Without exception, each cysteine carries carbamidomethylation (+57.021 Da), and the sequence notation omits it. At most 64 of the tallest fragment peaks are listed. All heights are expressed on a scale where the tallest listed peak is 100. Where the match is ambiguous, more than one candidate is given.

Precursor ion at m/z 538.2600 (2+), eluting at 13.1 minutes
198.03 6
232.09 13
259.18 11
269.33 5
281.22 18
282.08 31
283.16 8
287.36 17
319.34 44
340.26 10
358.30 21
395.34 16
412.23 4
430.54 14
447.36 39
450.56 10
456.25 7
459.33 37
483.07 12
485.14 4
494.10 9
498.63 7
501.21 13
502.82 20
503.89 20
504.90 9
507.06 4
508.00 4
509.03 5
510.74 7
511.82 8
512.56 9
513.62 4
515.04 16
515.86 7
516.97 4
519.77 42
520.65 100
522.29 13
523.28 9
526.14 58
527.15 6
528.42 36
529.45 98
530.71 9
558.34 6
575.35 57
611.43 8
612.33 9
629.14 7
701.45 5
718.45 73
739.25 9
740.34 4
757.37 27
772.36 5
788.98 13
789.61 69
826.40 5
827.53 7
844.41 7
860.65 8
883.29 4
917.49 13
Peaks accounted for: y2 (232.09); a4 (259.18); b4-H2O (269.33); b4 (287.36); y3 (319.34); b5-H2O (340.26); b5 (358.30); y7++ (395.34); y4 (447.36); y9++ (459.33); b6 (501.21); y10++ (502.82); p-H2O++ (529.45); y5-NH3 (558.34); y5 (575.35); b7-H2O (611.43); b7-NH3 (612.33); y6-NH3 (701.45); y6 (718.45); b8 (757.37); y7-NH3 (772.36); y7 (789.61); b9-H2O (826.40); b9-NH3 (827.53); b9 (844.41); y8 (860.65); y9 (917.49)
Possible sequences: {"ASGAAE(me)QQSGR": "high"}
Mods: methylation on E6; Elemental formula: C41H70N16O18; Monoisotopic mass: 1074.5054 Da; Cleavages seen: 9 of 10; Residues whose order the peaks leave open: G10-R11

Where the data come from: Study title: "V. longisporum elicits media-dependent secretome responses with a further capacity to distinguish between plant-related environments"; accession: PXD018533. The material is from Verticillium longisporum. Supernatant proteins precipitated with TCA/acetone, separated by 12% SDS-PAGE, lanes cut into ten slices, in-gel trypsin digestion; C18 PepMap nano-LC with LTQ Velos Pro MS/MS; Proteome Discoverer Sequest/Mascot search, spectral counting. The sample: strain: Vl43; material: culture supernatant (exoproteome); medium: simulated xylem medium; time: 4 days in test medium after 4 days pre-culture. Digestion was done with trypsin. Precursors were fragmented using CID; instrument: LTQ Orbitrap Velos. Fragments were measured at unit resolution, so match them within 0.5 m/z.